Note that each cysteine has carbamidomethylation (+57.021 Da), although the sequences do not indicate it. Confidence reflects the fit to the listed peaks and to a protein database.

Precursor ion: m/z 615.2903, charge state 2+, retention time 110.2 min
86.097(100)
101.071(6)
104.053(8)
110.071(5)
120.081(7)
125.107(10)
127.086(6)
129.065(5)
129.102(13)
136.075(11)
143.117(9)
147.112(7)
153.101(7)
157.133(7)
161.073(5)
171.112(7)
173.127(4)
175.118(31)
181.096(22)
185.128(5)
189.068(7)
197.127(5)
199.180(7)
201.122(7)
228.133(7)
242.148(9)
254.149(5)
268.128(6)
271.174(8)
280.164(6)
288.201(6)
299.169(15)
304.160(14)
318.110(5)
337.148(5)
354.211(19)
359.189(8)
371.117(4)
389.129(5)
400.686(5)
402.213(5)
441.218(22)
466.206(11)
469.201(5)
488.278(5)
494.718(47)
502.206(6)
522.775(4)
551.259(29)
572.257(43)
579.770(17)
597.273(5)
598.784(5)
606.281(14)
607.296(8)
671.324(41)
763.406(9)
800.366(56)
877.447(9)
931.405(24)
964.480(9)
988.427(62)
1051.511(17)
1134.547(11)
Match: AGLGMEVMHER
Probability correct: 99%
Elemental formula: C50H84N16O16S2
Share of listed intensity explained: 68%
Backbone bonds with an ion: 10 of 10
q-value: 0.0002
Precursor neutral mass: 1228.566 Da
Peak annotations:
175.118  y1+
304.160  y2+
441.218  y3+
572.257  y4+
671.324  y5+
800.366  y6+
400.686  y6++
931.405  y7+
466.206  y7++
988.427  y8+
494.718  y8++
551.259  y9++
579.770  y10++
129.065  b2+
242.148  b3+
299.169  b4+
101.071  a2+
271.174  a4+
606.281  parent-H2O++
143.117  GL-CO internal
161.073  GM-CO internal
171.112  GL internal
189.068  GM internal
228.133  GLG internal
318.110  GME internal
86.097  Imm-L/I
104.053  Imm-M
110.071  Imm-H

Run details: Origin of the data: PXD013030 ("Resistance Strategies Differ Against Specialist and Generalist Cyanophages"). Recorded for this sample: organism: Synechococcus; treatment: cyanophage infection. Digestion was done with trypsin. MS/MS on Q Exactive, fragmentation by HCD.